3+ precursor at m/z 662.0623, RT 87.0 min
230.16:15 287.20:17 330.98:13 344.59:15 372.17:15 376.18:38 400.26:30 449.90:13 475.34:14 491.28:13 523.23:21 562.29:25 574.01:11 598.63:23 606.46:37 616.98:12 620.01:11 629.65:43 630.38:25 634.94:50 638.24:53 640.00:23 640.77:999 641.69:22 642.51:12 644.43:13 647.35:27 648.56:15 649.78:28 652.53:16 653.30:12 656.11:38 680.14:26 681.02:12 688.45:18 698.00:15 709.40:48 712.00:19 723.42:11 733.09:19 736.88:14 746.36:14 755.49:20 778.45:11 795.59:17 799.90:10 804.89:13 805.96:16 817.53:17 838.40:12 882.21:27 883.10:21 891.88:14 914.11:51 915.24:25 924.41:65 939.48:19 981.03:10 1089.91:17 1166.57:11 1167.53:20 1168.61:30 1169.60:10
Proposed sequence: [TMT6plex]-TK[TMT6plex]PLM[Oxidation]TEFSVK[TMT6plex] - secure
Mods: a TMT 6/10/11-plex tag on the N-terminus, a TMT 6/10/11-plex tag on K2, oxidation on M5 and a TMT 6/10/11-plex tag on K11 | Theoretical neutral mass: 1983.1683 Da | Backbone bonds with an ion: 4 of 10 | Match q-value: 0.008 | Source protein: Inter-alpha-trypsin inhibitor heavy chain H5 (ITIH5, Q86UX2) | Observed mass: 1983.165 Da
Peak annotations:
230.16 15 n/a
287.20 17 n/a
330.98 13 n/a
344.59 15 n/a
372.17 15 n/a
376.18 38 y1
400.26 30 n/a
449.90 13 n/a
475.34 14 n/a
491.28 13 n/a
523.23 21 b5++
562.29 25 y3
574.01 11 n/a
598.63 23 n/a
606.46 37 n/a
616.98 12 n/a
620.01 11 n/a
629.65 43 n/a
630.38 25 n/a
634.94 50 n/a
638.24 53 b7++
640.00 23 n/a
640.77 999 y9-NH3++
641.69 22 n/a
642.51 12 n/a
644.43 13 n/a
647.35 27 n/a
648.56 15 n/a
649.78 28 n/a
652.53 16 n/a
653.30 12 n/a
656.11 38 precursor-H2O+++
680.14 26 n/a
681.02 12 n/a
688.45 18 n/a
698.00 15 n/a
709.40 48 y4
712.00 19 n/a
723.42 11 n/a
733.09 19 n/a
736.88 14 n/a
746.36 14 n/a
755.49 20 n/a
778.45 11 n/a
795.59 17 n/a
799.90 10 n/a
804.89 13 n/a
805.96 16 n/a
817.53 17 n/a
838.40 12 n/a
882.21 27 n/a
883.10 21 n/a
891.88 14 n/a
914.11 51 n/a
915.24 25 n/a
924.41 65 n/a
939.48 19 n/a
981.03 10 n/a
1089.91 17 n/a
1166.57 11 n/a
1167.53 20 n/a
1168.61 30 n/a
1169.60 10 n/a

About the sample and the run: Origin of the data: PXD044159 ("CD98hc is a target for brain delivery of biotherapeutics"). The sample analysed here came from Homo sapiens. For digestion, trypsin was used. Acquisition: CID on Orbitrap Fusion. Fragments were measured at unit resolution, so match them within 0.5 m/z.